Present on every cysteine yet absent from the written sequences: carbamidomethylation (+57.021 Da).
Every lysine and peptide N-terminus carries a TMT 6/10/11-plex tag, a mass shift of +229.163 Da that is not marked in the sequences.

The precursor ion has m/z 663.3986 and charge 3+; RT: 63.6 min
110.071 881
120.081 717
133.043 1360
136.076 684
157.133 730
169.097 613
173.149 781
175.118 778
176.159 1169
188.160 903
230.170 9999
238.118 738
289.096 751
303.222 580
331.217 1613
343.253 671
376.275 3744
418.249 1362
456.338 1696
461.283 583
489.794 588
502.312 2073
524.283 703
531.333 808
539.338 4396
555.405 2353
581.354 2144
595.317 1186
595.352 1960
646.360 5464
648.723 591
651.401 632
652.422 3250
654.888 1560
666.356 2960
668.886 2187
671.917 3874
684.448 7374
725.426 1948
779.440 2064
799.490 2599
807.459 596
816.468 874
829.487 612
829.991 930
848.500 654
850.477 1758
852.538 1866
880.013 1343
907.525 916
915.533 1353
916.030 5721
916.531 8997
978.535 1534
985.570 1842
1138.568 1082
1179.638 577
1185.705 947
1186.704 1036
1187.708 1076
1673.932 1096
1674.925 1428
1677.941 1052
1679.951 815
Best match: TSIDKWFLYK
Estimated probability: 0.99
Elemental formula: C88[13C]12H153N16[15N]3O22
Calculated mass: 1987.1751 Da
Error: -0.6 ppm
Bond coverage: 9 of 9
Taxon: Mus musculus
Neutral mass: 1987.174 Da
Specificity: one end was not made by the enzyme
Annotated peaks: 376.275: y_1; 539.338: y_2; 652.422: y_3; 799.490: y_4; 985.570: y_5; 671.917: y_6(2+); 829.487: y_9(2+); 331.217: b_1; 418.249: b_2; 531.333: b_3; 646.360: b_4; 502.312: b_5(2+); 595.352: b_6(2+); 668.886: b_7(2+); 725.426: b_8(2+); 303.222: a_1; 120.081: Imm-F; 136.076: Imm-Y; 230.170: tag ion; 829.991: y_9(2+) iso1

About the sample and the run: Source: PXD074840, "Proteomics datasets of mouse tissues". Source species: Mus musculus. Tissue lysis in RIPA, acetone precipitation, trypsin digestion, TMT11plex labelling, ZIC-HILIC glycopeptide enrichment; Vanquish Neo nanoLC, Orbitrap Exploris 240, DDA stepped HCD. Sample details: strain: C57BL/6N; sex: male and female mixed in TMT set. Cleaved with trypsin. Measured on Orbitrap Exploris 240 (HCD).